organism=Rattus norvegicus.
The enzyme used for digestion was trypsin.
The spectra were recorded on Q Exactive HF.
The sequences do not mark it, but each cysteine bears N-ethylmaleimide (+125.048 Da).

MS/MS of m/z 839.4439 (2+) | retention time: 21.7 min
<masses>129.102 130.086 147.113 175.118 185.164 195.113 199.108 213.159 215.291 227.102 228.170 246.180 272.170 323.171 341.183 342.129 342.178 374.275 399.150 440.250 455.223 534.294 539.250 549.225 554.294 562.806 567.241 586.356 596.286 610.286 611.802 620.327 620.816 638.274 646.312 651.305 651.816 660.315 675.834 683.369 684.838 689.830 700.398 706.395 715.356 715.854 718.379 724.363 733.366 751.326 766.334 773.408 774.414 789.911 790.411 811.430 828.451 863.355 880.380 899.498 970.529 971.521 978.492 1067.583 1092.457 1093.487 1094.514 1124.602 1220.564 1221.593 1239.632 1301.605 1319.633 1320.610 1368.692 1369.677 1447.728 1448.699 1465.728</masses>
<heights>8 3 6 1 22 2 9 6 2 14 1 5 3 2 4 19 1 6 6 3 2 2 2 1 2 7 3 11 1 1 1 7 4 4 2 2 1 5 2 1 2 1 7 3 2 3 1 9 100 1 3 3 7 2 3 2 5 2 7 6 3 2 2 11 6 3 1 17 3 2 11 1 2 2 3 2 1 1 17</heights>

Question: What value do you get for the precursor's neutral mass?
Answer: That works out to 1676.873 Da: (m/z − 1.00728) × 2.

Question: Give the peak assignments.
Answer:
- y1-18, 129.102
- y1-17, 130.086
- y1, 147.113
- a2, 185.164
- internal PE-28, 199.108
- b2, 213.159
- internal PE, 227.102
- y2-18, 228.170
- y2, 246.180
- internal PDK, 341.183
- internal PED, 342.129
- y3, 374.275
- internal PEDG, 399.150
- internal PDKV, 440.250
- internal NPDK, 455.223
- y10^2, 534.294
- y11-17^2, 554.294
- y11^2, 562.806
- internal PEDGPA, 567.241
- y5, 586.356
- y12-17^2, 611.802
- y12^2, 620.327
- y13-18^2, 675.834
- y6-17, 683.369
- y13^2, 684.838
- y6, 700.398
- y14-18^2, 724.363
- y14^2, 733.366
- y15^2, 789.911
- y15^2 iso1, 790.411
- y7-17, 811.430
- y7, 828.451
- y8, 899.498
- y9, 970.529
- b10, 978.492
- y10, 1067.583
- y11, 1124.602
- y12, 1239.632
- y14-18, 1447.728
- y14-17, 1448.699
- y14, 1465.728

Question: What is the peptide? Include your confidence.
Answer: VIPEDGPAAQNPDKVK
Reliability: confident, 99%

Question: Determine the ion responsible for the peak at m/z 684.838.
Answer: At m/z 684.838 the ion is y13^2, which denotes the last 13 residues (EDGPAAQNPDKVK), charge 2+.

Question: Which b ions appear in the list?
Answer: b2 and b10.